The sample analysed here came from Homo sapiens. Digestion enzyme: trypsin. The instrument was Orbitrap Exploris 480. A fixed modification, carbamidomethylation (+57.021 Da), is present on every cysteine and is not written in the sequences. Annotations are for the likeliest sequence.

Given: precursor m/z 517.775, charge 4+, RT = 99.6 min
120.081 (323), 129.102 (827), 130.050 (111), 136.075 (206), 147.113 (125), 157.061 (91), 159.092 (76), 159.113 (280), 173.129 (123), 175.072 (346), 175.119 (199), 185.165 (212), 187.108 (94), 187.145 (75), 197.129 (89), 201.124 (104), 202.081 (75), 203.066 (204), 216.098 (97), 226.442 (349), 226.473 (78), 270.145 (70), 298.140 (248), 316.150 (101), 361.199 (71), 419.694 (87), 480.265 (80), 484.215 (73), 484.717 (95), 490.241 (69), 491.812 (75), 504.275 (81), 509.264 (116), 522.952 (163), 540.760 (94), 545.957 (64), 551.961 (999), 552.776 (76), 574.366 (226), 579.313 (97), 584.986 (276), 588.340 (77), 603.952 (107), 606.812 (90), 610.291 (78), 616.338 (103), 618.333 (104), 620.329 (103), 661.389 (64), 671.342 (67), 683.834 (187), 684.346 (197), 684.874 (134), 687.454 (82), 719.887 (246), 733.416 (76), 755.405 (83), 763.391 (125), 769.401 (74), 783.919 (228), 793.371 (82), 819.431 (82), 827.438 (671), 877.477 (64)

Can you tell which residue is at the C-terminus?
K (lysine).

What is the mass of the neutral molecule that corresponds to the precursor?
2067.071 Da, obtained as 4 × (m/z − 1.00728).

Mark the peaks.
129.102 [y1-H2O], 147.113 [y1], 175.072 [a2], 203.066 [b2], 216.098 [SGA internal], 298.140 [b3-H2O], 316.150 [b3], 480.265 [y12+++], 522.952 [y14+++], 551.961 [y15+++], 574.366 [y5], 584.986 [y16+++], 687.454 [y6], 719.887 [y12++], 755.405 [y13++], 783.919 [y14++], 827.438 [y15++]

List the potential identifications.
DSLVSGAAHREEELSALRK (confidence 99%)

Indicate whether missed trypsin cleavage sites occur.
Total missed: 2 (after R10 and R18).

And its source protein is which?
Huntingtin-interacting protein 1 (HIP1, O00291), residues 578 to 596.

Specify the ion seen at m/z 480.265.
At m/z 480.265 the ion is y12+++, which denotes the last 12 residues (AHREEELSALRK), charge 3+.

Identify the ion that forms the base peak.
You are looking at y15+++ at m/z 551.961, which corresponds to the last 15 residues (SGAAHREEELSALRK), charge 3+.